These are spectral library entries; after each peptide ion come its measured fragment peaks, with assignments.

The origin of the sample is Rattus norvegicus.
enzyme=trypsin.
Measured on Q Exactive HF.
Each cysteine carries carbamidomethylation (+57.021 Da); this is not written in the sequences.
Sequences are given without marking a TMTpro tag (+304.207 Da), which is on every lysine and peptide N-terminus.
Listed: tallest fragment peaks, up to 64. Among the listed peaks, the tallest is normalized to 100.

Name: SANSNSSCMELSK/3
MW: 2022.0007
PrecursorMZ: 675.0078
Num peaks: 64
110.071 4
202.082 5 int NS
216.080 5
230.170 8
232.177 3
233.180 4
248.070 5 int SC
261.090 10 int ME
264.083 4 int CM-CO
292.078 5 int CM
305.214 8 whole tag
323.225 4
380.699 6
388.289 5
392.246 8 b1
421.121 8 int CME
424.215 9
451.320 46 y1
458.725 7
463.283 13 b2
538.352 100 y2
548.372 9
577.326 33 b3
601.362 6
604.361 4
636.364 4 a4
646.348 10 b4-H2O
651.436 49 y3
664.358 27 b4
672.400 13
750.406 5 a5
761.375 5 b5-NH3
762.468 8 y4-H2O
778.401 37 b5
780.478 27 y4
830.395 5
837.438 7 a6
845.506 5
847.419 6 b6-H2O
848.408 5 b6-NH3
865.433 53 b6
899.416 6
907.444 4
911.519 13 y5
917.430 11
924.468 5 a7
934.452 34 b7-H2O
942.557 11
952.465 23 b7
968.431 4
986.449 9
1003.475 7
1015.570 3
1021.486 18
1071.550 4 y6
1077.460 5
1084.500 7 a8
1095.477 6 b8-NH3
1112.495 17 b8
1372.579 4 b10
1702.891 3
1708.915 4
1862.033 8
1866.041 13
Confidence in the match: confident